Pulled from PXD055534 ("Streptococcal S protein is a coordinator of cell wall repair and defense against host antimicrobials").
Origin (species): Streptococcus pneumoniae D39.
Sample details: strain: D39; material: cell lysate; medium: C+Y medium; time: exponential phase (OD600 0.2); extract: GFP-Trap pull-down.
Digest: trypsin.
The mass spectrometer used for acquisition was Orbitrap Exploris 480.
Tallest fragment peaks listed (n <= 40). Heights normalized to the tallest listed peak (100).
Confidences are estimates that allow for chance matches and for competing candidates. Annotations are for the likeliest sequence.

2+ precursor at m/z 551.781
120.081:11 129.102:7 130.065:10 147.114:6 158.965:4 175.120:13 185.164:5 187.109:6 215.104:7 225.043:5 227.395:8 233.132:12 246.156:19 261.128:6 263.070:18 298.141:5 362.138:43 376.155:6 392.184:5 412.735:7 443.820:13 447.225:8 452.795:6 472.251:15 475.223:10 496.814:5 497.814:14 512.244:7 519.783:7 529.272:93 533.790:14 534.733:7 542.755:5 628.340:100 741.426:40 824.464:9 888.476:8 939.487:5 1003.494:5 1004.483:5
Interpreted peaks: 175.120 y1 +R, 246.156 y2 +A, 472.251 y4 +PE, 529.272 y5 +G, 628.340 y6 +V, 741.426 y7 +I, 888.476 y8 +M[+15.9949], 1003.494 y9 +D, 215.104 b2 +VD, 362.138 b3 +M[+15.9949], 475.223 b4 +I, 512.244 y5-17, 824.464 y8-64, 939.487 y9-64, 298.141 b3-64, 187.109 a2, 447.225 a4, 519.783 precursor-64^2, 233.132 internal M[+15.9949]I-28, 261.128 internal M[+15.9949]I, 263.070 internal DM[+15.9949], 376.155 internal DM[+15.9949]I
Hits:
1. VDM[+15.9949]IVGPEAR - 99%
Molecular formula: C46H79N13O16S
Calculated mass: 1101.5488 Da
Share of listed intensity explained: 76%
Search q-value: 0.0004
Protein match: Adenine phosphoribosyltransferase (apt, Q04JH1)
Location: 49-58
Taxon: Streptococcus pneumoniae